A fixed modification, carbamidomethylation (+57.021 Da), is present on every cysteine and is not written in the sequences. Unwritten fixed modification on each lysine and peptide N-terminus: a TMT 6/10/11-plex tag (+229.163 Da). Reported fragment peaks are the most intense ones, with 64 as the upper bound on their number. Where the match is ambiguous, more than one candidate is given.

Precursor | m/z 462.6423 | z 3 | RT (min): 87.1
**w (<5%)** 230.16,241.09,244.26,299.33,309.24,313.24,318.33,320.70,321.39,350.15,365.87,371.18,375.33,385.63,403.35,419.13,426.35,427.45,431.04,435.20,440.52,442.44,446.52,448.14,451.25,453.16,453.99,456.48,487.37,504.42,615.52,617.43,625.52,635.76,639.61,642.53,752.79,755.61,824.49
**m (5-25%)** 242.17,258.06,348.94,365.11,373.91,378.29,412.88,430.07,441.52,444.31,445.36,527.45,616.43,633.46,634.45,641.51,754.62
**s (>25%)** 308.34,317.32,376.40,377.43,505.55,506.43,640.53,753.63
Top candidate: LIALLQEK
Conf.: 99%
Also possible: n/a
Mods: only the fixed ones | Formula: C59[13C]8H118N12[15N]2O16 | Precursor mass error: -0.6 ppm | Matched intensity: 67% | Backbone bonds with an ion: 6 of 7 | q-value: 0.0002 | Measured neutral mass: 1384.905 Da
Labelled peaks: 317.32 -> y3²⁺ | 373.91 -> y4²⁺ | 376.40 -> y1 | 377.43 -> b5²⁺ | 441.52 -> b6²⁺ | 456.48 -> b2 | 487.37 -> y2-H2O | 505.55 -> y2 or b7²⁺ | 527.45 -> b3 | 616.43 -> y3-NH3 | 617.43 -> y3-NH3 iso1 | 633.46 -> y3 | 634.45 -> y3 iso1 | 640.53 -> b4 | 641.51 -> b4 iso1 | 753.63 -> b5 | 754.62 -> b5 iso1

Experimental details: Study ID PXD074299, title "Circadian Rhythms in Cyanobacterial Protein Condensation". Origin (species): Synechococcus elongatus PCC 7942 = FACHB-805. The sample: strain: PCC 7942; time: dusk; extract: insoluble pellet fraction. For digestion, trypsin was used. MS instrument: Orbitrap Fusion Lumos | fragmentation: CID. Low-resolution MS/MS; allow 0.5 m/z on fragment masses.